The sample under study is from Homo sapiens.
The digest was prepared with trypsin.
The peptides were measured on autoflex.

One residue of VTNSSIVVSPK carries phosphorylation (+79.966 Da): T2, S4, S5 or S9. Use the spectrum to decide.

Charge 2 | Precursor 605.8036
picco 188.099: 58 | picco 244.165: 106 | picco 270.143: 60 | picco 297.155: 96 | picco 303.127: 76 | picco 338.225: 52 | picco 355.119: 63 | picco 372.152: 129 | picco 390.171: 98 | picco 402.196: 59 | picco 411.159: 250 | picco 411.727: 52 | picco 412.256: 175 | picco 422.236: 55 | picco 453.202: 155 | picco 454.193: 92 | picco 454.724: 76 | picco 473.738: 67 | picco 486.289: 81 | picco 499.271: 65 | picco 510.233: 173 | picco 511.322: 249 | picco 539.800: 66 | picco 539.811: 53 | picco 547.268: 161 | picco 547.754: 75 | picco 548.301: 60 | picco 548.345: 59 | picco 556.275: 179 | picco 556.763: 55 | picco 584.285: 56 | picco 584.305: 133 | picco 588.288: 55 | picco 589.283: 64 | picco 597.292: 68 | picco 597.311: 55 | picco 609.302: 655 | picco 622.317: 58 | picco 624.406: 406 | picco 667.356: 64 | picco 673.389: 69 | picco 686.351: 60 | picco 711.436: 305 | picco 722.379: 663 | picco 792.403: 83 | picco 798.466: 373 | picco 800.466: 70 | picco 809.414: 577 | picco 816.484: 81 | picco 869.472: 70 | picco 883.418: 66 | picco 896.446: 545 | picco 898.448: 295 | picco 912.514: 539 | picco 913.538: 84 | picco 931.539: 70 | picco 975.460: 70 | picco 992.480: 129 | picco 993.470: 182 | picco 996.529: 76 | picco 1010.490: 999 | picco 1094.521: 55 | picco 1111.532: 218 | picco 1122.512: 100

Placement on S9 fits y3 at 411.159, y5 at 609.302 and y6 at 722.379; placement on S5 does not. Agreement with y5 at 609.302, y6 at 722.379 and y7 at 809.414 is found for S9 but not for S4. Fits S9, not T2: y5 at 609.302, y6 at 722.379 and y9 at 1010.490. The peptide is VTNSSIVVS(+79.97)PK; the site is S9.

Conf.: secure
Assignments: 244.165 [y2]; 297.155 [b3-H2O]; 303.127 [int TNS]; 402.196 [b4]; 411.159 [y3]; 412.256 [y4-H3PO4]; 510.233 [y4]; 511.322 [y5-H3PO4]; 547.268 [y10-H2O 2+]; 547.754 [y10-NH3 2+]; 556.275 [y10 2+]; 584.305 [b6-H2O]; 597.292 [precursor-NH3 2+]; 609.302 [y5]; 624.406 [y6-H3PO4]; 711.436 [y7-H3PO4]; 722.379 [y6]; 792.403 [y7-NH3]; 798.466 [y8-H3PO4]; 800.466 [b8]; 809.414 [y7]; 869.472 [b9-H3PO4]; 896.446 [y8]; 912.514 [y9-H3PO4]; 992.480 [y9-H2O]; 993.470 [y9-NH3]; 1010.490 [y9]; 1094.521 [y10-NH3]; 1111.532 [y10]